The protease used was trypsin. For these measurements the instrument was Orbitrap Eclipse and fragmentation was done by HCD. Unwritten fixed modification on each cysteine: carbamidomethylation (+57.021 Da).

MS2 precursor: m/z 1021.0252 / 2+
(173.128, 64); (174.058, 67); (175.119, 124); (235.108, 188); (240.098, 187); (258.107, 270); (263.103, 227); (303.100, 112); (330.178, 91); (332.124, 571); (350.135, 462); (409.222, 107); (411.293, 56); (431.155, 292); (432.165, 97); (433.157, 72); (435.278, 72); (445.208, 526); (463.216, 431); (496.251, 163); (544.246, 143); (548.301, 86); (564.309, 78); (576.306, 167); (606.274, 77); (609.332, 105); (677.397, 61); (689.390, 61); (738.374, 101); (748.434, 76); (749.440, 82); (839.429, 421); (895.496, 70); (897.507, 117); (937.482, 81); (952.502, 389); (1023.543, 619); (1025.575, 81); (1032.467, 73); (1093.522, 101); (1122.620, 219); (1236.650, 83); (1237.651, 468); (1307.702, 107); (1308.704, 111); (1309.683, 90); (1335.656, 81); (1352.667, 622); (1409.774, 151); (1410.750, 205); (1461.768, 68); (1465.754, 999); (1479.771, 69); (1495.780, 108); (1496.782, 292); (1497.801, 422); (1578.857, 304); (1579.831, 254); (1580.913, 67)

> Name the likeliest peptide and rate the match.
{"DFSLILDDVAITELSFSR": "secure"}

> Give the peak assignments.
175.119 y(1), 409.222 y(3), 496.251 y(4), 609.332 y(5), 738.374 y(6), 839.429 y(7), 952.502 y(8), 1023.543 y(9), 1122.620 y(10), 1237.651 y(11), 1352.667 y(12), 1465.754 y(13), 1578.857 y(14), 263.103 b(2), 350.135 b(3), 463.216 b(4), 576.306 b(5), 689.390 b(6), 1335.656 y(12)-NH3, 332.124 b(3)-H2O, 445.208 b(4)-H2O, 235.108 a(2)

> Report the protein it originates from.
Prohibitin-2 (I79_001428, G3GUQ6), residues 115 to 132 (shared; other genes: 1).